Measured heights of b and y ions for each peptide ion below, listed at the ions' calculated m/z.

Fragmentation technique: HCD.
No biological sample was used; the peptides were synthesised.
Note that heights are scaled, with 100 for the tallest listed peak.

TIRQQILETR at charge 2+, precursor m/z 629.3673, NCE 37
    175.119 -> 38 [y1]
    215.139 -> 11 [b2]
    276.167 -> 100 [y2]
    314.182 -> 4 [b5²⁺]
    370.724 -> 2 [b6²⁺]
    371.240 -> 13 [b3]
    405.209 -> 7 [y3]
    427.266 -> 1 [b7²⁺]
    499.299 -> 5 [b4]
    518.293 -> 12 [y4]
    522.301 -> 6 [y8²⁺]
    578.844 -> 4 [y9²⁺]
    627.357 -> 14 [b5]
    631.377 -> 14 [y5]
    740.441 -> 16 [b6]
    759.436 -> 14 [y6]
    853.525 -> 12 [b7]
    887.495 -> 26 [y7]
    982.568 -> 38 [b8]
    1083.616 -> 4 [b9]

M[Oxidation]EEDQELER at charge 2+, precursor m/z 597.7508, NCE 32
    175.119 -> 43 [y1]
    277.085 -> 34 [b2]
    304.162 -> 35 [y2]
    406.128 -> 24 [b3]
    417.246 -> 34 [y3]
    521.155 -> 8 [b4]
    546.288 -> 37 [y4]
    674.347 -> 47 [y5]
    789.374 -> 86 [y6]
    918.416 -> 100 [y7]
    1047.459 -> 34 [y8]

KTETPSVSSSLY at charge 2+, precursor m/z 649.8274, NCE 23
    182.081 -> 100 [y1]
    230.150 -> 2 [b2]
    295.165 -> 46 [y2]
    359.193 -> 8 [b3]
    372.200 -> 3 [b7²⁺]
    382.197 -> 8 [y3]
    415.716 -> 28 [b8²⁺]
    459.232 -> 2 [b9²⁺]
    460.240 -> 48 [b4]
    469.229 -> 6 [y4]
    502.748 -> 19 [b10²⁺]
    556.261 -> 21 [y5]
    559.290 -> 35 [b11²⁺]
    644.325 -> 6 [b6]
    655.330 -> 3 [y6]
    742.362 -> 1 [y7]
    743.393 -> 57 [b7]
    830.425 -> 16 [b8]
    839.415 -> 34 [y8]
    917.457 -> 15 [b9]
    940.462 -> 5 [y9]
    1004.490 -> 80 [b10]
    1117.573 -> 75 [b11]

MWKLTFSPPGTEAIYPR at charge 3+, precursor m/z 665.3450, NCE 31
    175.119 -> 3 [y1]
    272.172 -> 8 [y2]
    318.127 -> 9 [b2]
    435.235 -> 13 [y3]
    446.222 -> 1 [b3]
    447.731 -> 1 [b7²⁺]
    496.257 -> 4 [b8²⁺]
    502.264 -> 15 [y9²⁺]
    548.319 -> 15 [y4]
    550.790 -> 100 [y10²⁺]
    559.306 -> 9 [b4]
    594.306 -> 1 [y11²⁺]
    619.356 -> 22 [y5]
    660.354 -> 3 [b5]
    748.399 -> 13 [y6]
    807.422 -> 2 [b6]
    838.954 -> 4 [y15²⁺]
    849.446 -> 7 [y7]
    894.454 -> 14 [b7]
    906.468 -> 18 [y8]
    931.994 -> 1 [y16²⁺]
    1003.521 -> 52 [y9]
    1100.573 -> 8 [y10]

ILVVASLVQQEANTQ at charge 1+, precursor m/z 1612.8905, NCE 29
    147.076 -> 2 [y1]
    227.175 -> 6 [b2]
    248.124 -> 3 [y2]
    326.244 -> 18 [b3]
    362.167 -> 4 [y3]
    425.312 -> 11 [b4]
    433.204 -> 4 [y4]
    496.349 -> 26 [b5]
    562.247 -> 4 [y5]
    583.381 -> 59 [b6]
    690.305 -> 14 [y6]
    696.465 -> 100 [b7]
    795.534 -> 88 [b8]
    818.364 -> 27 [y7]
    917.432 -> 8 [y8]
    923.592 -> 29 [b9]
    1051.651 -> 36 [b10]
    1117.548 -> 4 [y10]
    1180.694 -> 49 [b11]
    1251.731 -> 15 [b12]
    1365.774 -> 5 [b13]
    1466.821 -> 14 [b14]